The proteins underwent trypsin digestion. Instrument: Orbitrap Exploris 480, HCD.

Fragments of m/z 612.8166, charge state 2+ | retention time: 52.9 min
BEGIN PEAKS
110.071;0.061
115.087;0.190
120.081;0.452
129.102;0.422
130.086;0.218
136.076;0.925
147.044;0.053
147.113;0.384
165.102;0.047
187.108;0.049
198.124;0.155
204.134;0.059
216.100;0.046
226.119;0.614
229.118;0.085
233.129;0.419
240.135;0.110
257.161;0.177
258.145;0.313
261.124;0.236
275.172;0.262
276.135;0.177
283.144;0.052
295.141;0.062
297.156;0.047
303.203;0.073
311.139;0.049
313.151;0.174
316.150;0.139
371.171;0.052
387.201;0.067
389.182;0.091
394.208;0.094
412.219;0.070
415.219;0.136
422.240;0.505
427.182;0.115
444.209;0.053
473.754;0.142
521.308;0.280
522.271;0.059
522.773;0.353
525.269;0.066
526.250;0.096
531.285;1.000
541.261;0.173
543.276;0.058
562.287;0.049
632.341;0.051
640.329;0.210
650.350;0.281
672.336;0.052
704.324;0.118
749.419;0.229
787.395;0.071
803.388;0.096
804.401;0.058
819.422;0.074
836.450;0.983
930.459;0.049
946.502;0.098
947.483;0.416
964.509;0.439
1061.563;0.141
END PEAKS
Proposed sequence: YPQSVEVFQK (near certain, 99%)
Chemical formula: C57H85N13O17
Calculated monoisotopic mass: 1223.6186 Da
Precursor error: +0.0 ppm
Cleavages seen: 9 of 9
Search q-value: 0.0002
Order taken from the database: none
Interpreted peaks: y9(2+) at 531.285; y7 at 836.450; imm Y at 136.076; internal PQ at 226.119; y3 at 422.240; imm F at 120.081; y8 at 964.509; y1-H2O at 129.102; a2 at 233.129; y8-NH3 at 947.483; y1 at 147.113; y9-NH3(2+) at 522.773; y2-NH3 at 258.145; y5 at 650.350; y4 at 521.308; y2 at 275.172; b2 at 261.124; y6 at 749.419; y1-NH3 at 130.086; internal PQSVEV at 640.329; y2-H2O at 257.161; internal FQ at 276.135; internal PQS at 313.151; internal PQSVE at 541.261; internal PQ-CO at 198.124; y8-H2O(2+) at 473.754; y9 at 1061.563; internal SVE at 316.150; internal SVEV at 415.219; b6 at 704.324; y8-H2O at 946.502; b7 at 803.388; b3 at 389.182; internal VE at 229.118; y7-NH3 at 819.422; internal PQSV at 412.219; internal PQS-H2O at 295.141; internal QSVE at 444.209; b3-H2O at 371.171; y5-H2O at 632.341; internal SV at 187.108; internal QS at 216.100